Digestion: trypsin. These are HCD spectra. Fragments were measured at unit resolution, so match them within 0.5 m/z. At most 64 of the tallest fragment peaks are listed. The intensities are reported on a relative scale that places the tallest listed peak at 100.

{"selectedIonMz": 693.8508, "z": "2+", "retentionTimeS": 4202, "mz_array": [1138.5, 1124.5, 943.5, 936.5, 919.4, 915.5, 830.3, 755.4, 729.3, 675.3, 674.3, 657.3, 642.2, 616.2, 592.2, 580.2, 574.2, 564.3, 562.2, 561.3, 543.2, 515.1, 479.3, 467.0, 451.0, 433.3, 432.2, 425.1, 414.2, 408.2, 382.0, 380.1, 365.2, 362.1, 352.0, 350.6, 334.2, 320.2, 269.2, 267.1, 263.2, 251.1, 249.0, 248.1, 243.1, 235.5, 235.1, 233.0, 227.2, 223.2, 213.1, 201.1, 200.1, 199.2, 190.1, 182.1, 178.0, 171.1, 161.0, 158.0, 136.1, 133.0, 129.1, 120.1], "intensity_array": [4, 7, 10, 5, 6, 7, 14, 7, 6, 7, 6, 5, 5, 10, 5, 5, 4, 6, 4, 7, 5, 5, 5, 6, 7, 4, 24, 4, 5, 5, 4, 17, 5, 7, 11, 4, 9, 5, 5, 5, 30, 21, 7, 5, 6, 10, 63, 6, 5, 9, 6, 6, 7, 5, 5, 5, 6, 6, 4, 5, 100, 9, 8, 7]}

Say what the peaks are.
y1 182.1
a2 235.1
b2 263.2
y3-H2O 414.2
y3 432.2
y4-H2O 543.2
y4 561.3
y5 674.3
y6-H2O 755.4
y7 936.5
y9 1124.5

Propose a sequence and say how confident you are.
YVTSYVLEHLY
Match confidence: 99%

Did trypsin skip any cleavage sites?
No, none.

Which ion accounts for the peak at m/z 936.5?
m/z 936.5 is y7: the last 7 residues (YVLEHLY), charge 1+.

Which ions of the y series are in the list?
y1, y3, y4, y5, y7 and y9.

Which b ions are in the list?
b2.